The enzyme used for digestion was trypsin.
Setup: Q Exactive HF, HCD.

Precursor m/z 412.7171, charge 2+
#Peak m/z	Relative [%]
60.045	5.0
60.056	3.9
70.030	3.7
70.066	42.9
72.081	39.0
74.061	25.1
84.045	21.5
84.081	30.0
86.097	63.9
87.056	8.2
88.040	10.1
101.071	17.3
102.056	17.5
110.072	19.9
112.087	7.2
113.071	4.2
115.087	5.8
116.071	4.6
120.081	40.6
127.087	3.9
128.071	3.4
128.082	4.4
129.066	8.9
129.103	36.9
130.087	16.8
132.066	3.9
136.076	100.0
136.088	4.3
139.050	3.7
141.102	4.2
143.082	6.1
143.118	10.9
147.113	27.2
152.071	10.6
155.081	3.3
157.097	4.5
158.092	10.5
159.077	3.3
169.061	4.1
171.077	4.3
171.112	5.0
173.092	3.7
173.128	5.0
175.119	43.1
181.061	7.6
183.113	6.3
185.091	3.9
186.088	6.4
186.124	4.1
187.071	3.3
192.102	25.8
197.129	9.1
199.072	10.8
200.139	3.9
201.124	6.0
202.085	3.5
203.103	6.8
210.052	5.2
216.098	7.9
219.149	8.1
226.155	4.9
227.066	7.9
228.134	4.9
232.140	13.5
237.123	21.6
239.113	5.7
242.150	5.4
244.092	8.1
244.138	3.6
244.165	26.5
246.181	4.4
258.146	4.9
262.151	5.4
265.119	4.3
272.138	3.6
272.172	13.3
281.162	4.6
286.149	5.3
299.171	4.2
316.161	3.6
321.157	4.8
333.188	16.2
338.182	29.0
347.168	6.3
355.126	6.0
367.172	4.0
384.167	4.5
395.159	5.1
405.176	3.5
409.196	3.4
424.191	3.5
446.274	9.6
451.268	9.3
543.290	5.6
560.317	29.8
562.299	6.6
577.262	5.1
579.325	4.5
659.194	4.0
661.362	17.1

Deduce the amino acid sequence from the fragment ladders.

Precursor at m/z 412.7171 and 2+, hence neutral mass 823.420 Da.

y series, read from the C-terminus, starting from water plus a proton (19.018):
y1 175.119: +156.101 = R
y2 262.151: +87.032 = S
y3 333.188: +71.037 = A
y4 446.274: +113.086 = L/I
y5 560.317: +114.043 = N
y6 661.362: +101.045 = T
Interval from the last y ion to the full peptide (MH+): 163.06 = Y

Peptide matched to the spectrum: YTNLASR, computed mass 823.419 Da. The ladders do not distinguish L from I.

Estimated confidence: 99%
Identified fragments: 175.12 y1; 262.15 y2; 333.19 y3; 446.27 y4; 560.32 y5; 661.36 y6; 265.12 b2; 158.09 y1-NH3; 244.14 y2-H2O; 316.16 y3-NH3; 543.29 y5-NH3; 237.12 a2; 299.17 int NLA; 60.05 immonium S; 74.06 immonium T; 86.10 immonium L/I; 87.06 immonium N; 112.09 immonium R-NH3; 136.08 immonium Y